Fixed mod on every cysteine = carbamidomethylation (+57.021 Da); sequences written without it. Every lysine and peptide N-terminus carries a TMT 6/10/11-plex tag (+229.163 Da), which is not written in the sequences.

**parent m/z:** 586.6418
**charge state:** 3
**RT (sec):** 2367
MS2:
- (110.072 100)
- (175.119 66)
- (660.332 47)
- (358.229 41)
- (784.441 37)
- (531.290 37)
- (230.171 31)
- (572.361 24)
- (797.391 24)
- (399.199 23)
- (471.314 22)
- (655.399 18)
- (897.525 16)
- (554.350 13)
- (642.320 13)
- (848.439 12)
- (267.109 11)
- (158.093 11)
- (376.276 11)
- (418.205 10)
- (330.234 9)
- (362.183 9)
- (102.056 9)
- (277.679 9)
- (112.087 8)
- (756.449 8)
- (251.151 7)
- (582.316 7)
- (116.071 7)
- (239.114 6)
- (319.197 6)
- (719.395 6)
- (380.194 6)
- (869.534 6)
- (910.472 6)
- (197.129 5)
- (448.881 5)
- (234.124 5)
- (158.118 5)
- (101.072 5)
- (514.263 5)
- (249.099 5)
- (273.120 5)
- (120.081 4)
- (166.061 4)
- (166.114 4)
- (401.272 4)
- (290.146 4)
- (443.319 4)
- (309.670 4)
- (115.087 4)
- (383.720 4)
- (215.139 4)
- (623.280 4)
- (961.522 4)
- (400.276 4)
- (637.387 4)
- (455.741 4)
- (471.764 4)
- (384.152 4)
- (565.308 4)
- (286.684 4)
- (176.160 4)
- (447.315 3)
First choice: QLTM[+15.9949]ELHELQDR
Estimated probability: 99%
Next best: none
Modified residues: oxidation on M4
Bonds covered: 11 of 11
From protein: Trafficking protein, kinesin binding 2 (Trak2, Q6P9N8)
Location: 321-332
Annotated peaks: 175.119 (y(1)), 290.146 (y(2)), 418.205 (y(3)), 531.290 (y(4)), 660.332 (y(5)), 797.391 (y(6)), 399.199 (y(6)++), 910.472 (y(7)), 455.741 (y(7)++), 358.229 (b(1)), 471.314 (b(2)), 572.361 (b(3)), 719.395 (b(4)), 848.439 (b(5)), 961.522 (b(6)), 158.093 (y(1)-NH3), 273.120 (y(2)-NH3), 514.263 (y(4)-NH3), 642.320 (y(5)-H2O), 554.350 (b(3)-H2O), 655.399 (b(4)-CH4SO), 784.441 (b(5)-CH4SO), 897.525 (b(6)-CH4SO), 330.234 (a(1)), 443.319 (a(2)), 565.308 (precursor-CH4SO+++), 197.129 (internal LT-H2O), 215.139 (internal LT), 239.114 (internal HE-CO), 249.099 (internal HE-H2O), 251.151 (internal LH), 267.109 (internal HE), 362.183 (internal ELH-H2O), 380.194 (internal ELH), 101.072 (imm(Q)), 102.056 (imm(E)), 110.072 (imm(H)), 112.087 (imm(R-NH3)), 230.171 (cleaved tag)

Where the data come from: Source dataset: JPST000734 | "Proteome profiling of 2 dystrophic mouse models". Species of origin: Mus musculus. Conditions of this sample: strain: C57BL/6 background; material: tibialis anterior muscle; health: mixed: healthy and Duchenne muscular dystrophy models; time: 16 weeks of age; multiplexed genotypes: wild type, mdx, mdx52 (3 mice each); fraction: IEF fraction 57. The digesting enzyme was trypsin. Instrument: Q Exactive (fragmentation by HCD).